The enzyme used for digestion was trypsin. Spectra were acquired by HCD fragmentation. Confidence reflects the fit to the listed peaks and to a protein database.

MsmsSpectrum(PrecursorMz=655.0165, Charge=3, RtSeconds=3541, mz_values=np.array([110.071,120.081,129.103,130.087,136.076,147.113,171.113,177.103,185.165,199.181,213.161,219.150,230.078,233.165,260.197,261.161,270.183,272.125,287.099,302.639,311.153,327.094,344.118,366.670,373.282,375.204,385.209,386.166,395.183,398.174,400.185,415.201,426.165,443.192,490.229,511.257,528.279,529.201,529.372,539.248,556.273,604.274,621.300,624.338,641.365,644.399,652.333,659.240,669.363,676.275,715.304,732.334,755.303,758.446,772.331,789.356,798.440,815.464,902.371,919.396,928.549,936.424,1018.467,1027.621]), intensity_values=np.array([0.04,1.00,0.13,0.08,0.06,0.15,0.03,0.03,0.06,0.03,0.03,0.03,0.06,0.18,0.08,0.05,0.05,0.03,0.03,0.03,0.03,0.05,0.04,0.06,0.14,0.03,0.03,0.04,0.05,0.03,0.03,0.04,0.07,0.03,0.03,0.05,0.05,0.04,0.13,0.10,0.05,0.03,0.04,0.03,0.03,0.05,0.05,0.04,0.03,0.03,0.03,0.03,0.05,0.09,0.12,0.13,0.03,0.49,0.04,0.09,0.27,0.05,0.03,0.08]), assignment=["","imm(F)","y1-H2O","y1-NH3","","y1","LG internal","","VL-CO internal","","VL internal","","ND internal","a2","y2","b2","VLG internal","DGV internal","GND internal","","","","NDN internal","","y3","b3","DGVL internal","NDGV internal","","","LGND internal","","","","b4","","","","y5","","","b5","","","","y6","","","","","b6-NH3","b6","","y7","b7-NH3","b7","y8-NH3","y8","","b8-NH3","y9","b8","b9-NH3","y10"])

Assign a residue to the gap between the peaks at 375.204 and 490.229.
The difference is 115.025, which corresponds to aspartate (D), residue mass 115.027.

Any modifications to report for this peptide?
Modifications to report: none.

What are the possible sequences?
FINDNQGFVLGNDGVLLK
Est. probability: 0.99

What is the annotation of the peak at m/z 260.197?
Identity of m/z 260.197: y2 - the last 2 residues (LK), charge 1+.